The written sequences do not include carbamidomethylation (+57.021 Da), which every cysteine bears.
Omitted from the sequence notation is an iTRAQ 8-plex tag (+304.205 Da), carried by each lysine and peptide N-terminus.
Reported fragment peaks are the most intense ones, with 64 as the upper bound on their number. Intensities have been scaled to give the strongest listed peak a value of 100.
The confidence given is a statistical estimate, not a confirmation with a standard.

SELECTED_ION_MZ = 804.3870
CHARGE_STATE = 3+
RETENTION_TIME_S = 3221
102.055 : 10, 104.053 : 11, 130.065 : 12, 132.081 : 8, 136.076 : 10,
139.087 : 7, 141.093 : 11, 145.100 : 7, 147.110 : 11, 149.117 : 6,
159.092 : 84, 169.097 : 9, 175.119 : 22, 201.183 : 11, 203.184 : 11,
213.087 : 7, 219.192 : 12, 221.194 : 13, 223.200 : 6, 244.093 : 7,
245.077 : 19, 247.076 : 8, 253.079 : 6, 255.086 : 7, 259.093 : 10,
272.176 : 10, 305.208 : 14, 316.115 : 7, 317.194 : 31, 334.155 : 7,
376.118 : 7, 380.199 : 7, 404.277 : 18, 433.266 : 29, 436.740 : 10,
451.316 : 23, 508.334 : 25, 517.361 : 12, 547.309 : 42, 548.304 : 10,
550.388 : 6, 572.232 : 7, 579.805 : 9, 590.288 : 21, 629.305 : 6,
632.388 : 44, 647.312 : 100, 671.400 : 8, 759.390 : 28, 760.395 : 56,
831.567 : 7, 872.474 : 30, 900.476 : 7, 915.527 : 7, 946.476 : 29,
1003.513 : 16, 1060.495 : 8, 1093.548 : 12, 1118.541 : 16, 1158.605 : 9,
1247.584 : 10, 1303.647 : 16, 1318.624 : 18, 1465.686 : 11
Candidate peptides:
1. QNPDLMDEAFWIGGTDAAR (99%)
Modifications: only the fixed ones
Theoretical neutral mass: 2410.1530 Da
Error: -5.7 ppm
Bond coverage: 14 of 18
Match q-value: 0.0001
Neutral mass: 2410.139 Da
Order not shown by the fragments: P3-D4, G14-D16
Explained peaks: {"y1": 175.119, "y3": 317.194, "y6": 590.288, "y7": 647.312, "y8": 760.395, "y9": 946.476, "y10": 1093.548, "b1": 433.266, "b2": 547.309, "b4": 759.390, "b5": 872.474, "b6": 1003.513, "b7": 1118.541, "b8": 1247.584, "b9": 1318.624, "b10": 1465.686, "y7-H2O": 629.305, "internal PD": 213.087, "internal DE": 245.077, "internal MD": 247.076, "internal DEA": 316.115, "internal FW": 334.155, "internal MDE": 376.118, "imm. E": 102.055, "imm. M": 104.053, "imm. W": 159.092}

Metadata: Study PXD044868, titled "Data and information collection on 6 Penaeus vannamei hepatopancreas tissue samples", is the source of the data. The sample analysed here came from Penaeus vannamei. Sample details: material: hepatopancreas; treatment: white spot syndrome virus infection; time: 12 h post infection. The digesting enzyme was trypsin. The experiment used Q Exactive HF as its mass spectrometer.